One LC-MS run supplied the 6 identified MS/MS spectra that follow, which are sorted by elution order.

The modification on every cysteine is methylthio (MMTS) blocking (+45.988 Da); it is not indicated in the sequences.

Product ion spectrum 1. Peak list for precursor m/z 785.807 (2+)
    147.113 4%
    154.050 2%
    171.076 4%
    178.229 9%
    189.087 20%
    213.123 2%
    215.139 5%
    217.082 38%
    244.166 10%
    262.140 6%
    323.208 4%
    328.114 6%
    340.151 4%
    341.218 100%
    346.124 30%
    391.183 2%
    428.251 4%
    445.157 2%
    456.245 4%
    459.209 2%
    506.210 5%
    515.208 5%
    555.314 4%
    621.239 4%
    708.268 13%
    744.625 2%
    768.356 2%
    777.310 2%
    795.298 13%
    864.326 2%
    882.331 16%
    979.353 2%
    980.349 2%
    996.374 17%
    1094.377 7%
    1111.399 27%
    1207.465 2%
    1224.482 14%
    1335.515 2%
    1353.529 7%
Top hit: SEELDNSSSDDEDK via the M+1 peak
Est. probability: 99%
Other possibilities: none in contention
Mods: none
Monoisotopic mass: 1568.5962 Da
Matched intensity: 59%
Bonds covered: 12 of 13
Protein match: Probable helicase senataxin (Setx, A2AKX3)
Order not shown by the fragments: S1-E2
Ions assigned: 147.11 -> y1+, 189.09 -> a2+, 217.08 -> b2+, 262.14 -> y2+, 328.11 -> b3-H2O+, 346.12 -> b3+, 391.18 -> y3+, 459.21 -> b4+, 506.21 -> y4+, 621.24 -> y5+, 708.27 -> y6+, 795.30 -> y7+, 864.33 -> y8-H2O+, 882.33 -> y8+, 979.35 -> y9-NH3+, 980.35 -> y9-NH3+ isotope, 996.37 -> y9+, 1094.38 -> y10-NH3+, 1111.40 -> y10+, 1207.47 -> y11-NH3+, 1224.48 -> y11+, 1335.52 -> y12-H2O+, 1353.53 -> y12+

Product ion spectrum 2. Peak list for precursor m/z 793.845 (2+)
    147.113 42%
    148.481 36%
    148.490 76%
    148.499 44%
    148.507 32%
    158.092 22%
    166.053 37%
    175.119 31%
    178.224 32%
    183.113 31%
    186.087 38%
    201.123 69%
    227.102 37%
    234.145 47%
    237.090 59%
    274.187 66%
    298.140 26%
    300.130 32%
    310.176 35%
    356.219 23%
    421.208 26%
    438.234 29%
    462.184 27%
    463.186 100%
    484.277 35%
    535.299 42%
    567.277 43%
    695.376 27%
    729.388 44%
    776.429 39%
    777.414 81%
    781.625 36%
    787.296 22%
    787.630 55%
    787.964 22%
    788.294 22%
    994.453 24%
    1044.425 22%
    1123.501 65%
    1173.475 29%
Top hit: NANLEDTQNM[Oxidation]EYK via the M+1 peak
Est. probability: 99%
Other possibilities: none in contention
Mods: oxidation on M10
Monoisotopic mass: 1584.6726 Da
Matched intensity: 15%
Bonds covered: 6 of 12
Protein match: Protein ELYS (Ahctf1, Q8CJF7)
Order not shown by the fragments: N1-A2, D6-E11
Ions assigned: 147.11 -> y1+, 158.09 -> a2+, 186.09 -> b2+, 300.13 -> b3+, 310.18 -> y2+, 421.21 -> y3-H2O+, 1044.43 -> y8+, 1173.48 -> y9+

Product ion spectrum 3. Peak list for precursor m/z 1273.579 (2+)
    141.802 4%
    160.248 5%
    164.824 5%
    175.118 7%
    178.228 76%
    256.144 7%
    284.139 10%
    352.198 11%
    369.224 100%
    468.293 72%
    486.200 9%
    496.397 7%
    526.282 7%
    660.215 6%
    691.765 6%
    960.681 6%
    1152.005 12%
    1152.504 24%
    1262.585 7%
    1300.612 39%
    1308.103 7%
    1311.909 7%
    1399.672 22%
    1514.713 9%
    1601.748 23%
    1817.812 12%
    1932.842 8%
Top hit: KNPWSDSESDVSSNESNVDVPPR via the M+1 peak
Est. probability: 99%
Other possibilities: none in contention
Mods: none
Monoisotopic mass: 2544.1365 Da
Matched intensity: 73%
Bonds covered: 11 of 22
Protein match: DNA topoisomerase 2-alpha (Top2a, Q01320)
Order not shown by the fragments: K1-N2, P3-W4, S7-E8, S12-D19
Ions assigned: 175.12 -> y1+, 256.14 -> PW-CO internal, 284.14 -> PW internal, 352.20 -> y3-NH3+, 369.22 -> y3+, 468.29 -> y4+, 486.20 -> PWSD internal, 526.28 -> b4+, 1152.01 -> y21++, 1152.50 -> y21++ isotope, 1300.61 -> y12+, 1399.67 -> y13+, 1514.71 -> y14+, 1601.75 -> y15+, 1817.81 -> y17+, 1932.84 -> y18+

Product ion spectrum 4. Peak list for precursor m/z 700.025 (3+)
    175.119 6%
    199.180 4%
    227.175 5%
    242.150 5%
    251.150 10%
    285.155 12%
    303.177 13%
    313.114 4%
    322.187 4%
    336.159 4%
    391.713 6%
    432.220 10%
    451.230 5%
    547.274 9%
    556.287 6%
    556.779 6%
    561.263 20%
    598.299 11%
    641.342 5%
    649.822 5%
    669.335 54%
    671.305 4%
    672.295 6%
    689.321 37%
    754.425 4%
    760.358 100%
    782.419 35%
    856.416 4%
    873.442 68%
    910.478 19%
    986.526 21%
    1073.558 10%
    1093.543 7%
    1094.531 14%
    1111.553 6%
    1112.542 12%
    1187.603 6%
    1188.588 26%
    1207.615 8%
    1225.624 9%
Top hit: IHAEFALQN[Deamidated]SLLAQEEQR
Est. probability: 98%
Other possibilities: none in contention
Mods: deamidation on N9
Monoisotopic mass: 2097.0491 Da
Matched intensity: 91%
Bonds covered: 16 of 17
Protein match: E3 ubiquitin-protein ligase TRIM21 (Trim21, Q62191)
Order not shown by the fragments: I1-H2
Ions assigned: 175.12 -> y1+, 199.18 -> LL-CO internal, 227.18 -> LL internal, 242.15 -> LQ internal, 251.15 -> b2+, 303.18 -> y2+, 322.19 -> b3+, 336.16 -> y5-H2O++, 391.71 -> b7++, 432.22 -> y3+, 451.23 -> b4+, 561.26 -> y4+, 598.30 -> b5+, 641.34 -> a6+, 649.82 -> y11-H2O++, 669.34 -> b6+, 671.31 -> y5-H2O+, 672.30 -> y5-NH3+, 689.32 -> y5+, 754.43 -> a7+, 760.36 -> y6+, 782.42 -> b7+, 856.42 -> y7-NH3+, 873.44 -> y7+, 910.48 -> b8+, 986.53 -> y8+, 1073.56 -> y9+, 1094.53 -> b10-H2O+, 1112.54 -> b10+, 1188.59 -> y10+, 1207.62 -> b11-H2O+, 1225.62 -> b11+

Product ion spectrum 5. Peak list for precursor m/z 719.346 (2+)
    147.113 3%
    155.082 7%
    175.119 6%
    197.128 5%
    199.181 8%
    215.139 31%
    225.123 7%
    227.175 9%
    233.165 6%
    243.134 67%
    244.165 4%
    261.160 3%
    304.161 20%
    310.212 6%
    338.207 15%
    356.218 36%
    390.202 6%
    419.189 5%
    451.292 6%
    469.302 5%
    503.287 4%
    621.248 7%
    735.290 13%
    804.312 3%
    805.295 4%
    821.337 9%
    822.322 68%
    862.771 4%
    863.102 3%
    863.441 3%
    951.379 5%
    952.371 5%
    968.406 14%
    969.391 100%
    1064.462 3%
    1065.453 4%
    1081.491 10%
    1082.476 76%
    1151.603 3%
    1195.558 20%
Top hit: ELILFSNSDN[Deamidated]ER
Est. probability: 99%
Other possibilities: none in contention
Mods: deamidation on N10
Monoisotopic mass: 1436.6783 Da
Matched intensity: 87%
Bonds covered: 9 of 11
Order not shown by the fragments: E1-L2, S8-D9
Ions assigned: 175.12 -> y1+, 199.18 -> LI-CO internal, 215.14 -> a2+, 225.12 -> b2-H2O+, 227.18 -> LI internal, 233.17 -> LF-CO internal, 243.13 -> b2+, 261.16 -> LF internal, 304.16 -> y2+, 338.21 -> b3-H2O+, 356.22 -> b3+, 419.19 -> y3+, 451.29 -> b4-H2O+, 469.30 -> b4+, 621.25 -> y5+, 735.29 -> y6+, 804.31 -> y7-H2O+, 805.30 -> y7-NH3+, 822.32 -> y7+, 951.38 -> y8-H2O+, 952.37 -> y8-NH3+, 969.39 -> y8+, 1064.46 -> y9-H2O+, 1065.45 -> y9-NH3+, 1082.48 -> y9+, 1195.56 -> y10+

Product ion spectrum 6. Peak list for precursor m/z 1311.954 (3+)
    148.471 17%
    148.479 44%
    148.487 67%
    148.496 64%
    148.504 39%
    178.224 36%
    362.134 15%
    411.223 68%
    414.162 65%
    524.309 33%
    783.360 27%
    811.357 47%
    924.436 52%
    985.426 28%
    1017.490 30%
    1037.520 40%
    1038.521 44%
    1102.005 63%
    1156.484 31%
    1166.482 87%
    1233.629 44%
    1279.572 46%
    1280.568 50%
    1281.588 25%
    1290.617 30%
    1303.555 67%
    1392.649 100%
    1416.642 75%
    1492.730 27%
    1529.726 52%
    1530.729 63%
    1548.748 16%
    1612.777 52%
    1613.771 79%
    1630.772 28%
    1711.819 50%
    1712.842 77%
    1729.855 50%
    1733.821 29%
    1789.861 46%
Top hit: YSEPLEEHGNFLITVPGGSDGPSGVLICSENYITYK via the M+2 peak
Est. probability: 90%
Other possibilities: none in contention
Mods: only the fixed ones
Monoisotopic mass: 3930.8332 Da
Matched intensity: 63%
Bonds covered: 15 of 35
Protein match: Splicing factor 3B subunit 3 (Sf3b3, Q921M3)
Order not shown by the fragments: Y1-H8, G9-N10, P16-D20, G21-S23, G24-V25, S29-Y32, T34-K36
Ions assigned: 362.13 -> b3-H2O+, 411.22 -> y3+, 414.16 -> PGGSD internal, 524.31 -> y4+, 985.43 -> b8+, 1017.49 -> y8+, 1102.01 -> y21++, 1156.48 -> b10+, 1166.48 -> y9+, 1279.57 -> y10+, 1280.57 -> y10+ isotope, 1303.56 -> b11+, 1392.65 -> y11+, 1416.64 -> b12+, 1529.73 -> b13+, 1530.73 -> y13-H2O+, 1548.75 -> y13+, 1612.78 -> b14-H2O+, 1613.77 -> b14-H2O+ isotope, 1630.77 -> b14+, 1711.82 -> b15-H2O+, 1729.86 -> b15+, 1789.86 -> y16+

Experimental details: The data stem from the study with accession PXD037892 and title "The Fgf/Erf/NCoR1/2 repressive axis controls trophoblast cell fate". This one is from Mus musculus. Recorded for this sample: strain: TSGFP trophoblast stem cell line; material: trophoblast stem cells; genotype: Tbl1x-3xFlag overexpression; treatment: PD0325901; dose: 3 µM; extract: anti-FLAG co-immunoprecipitation of nuclear extract, on-bead digest; method: Orbitrap Fusion Lumos. The digest was prepared with trypsin. Which fragmentation method? HCD.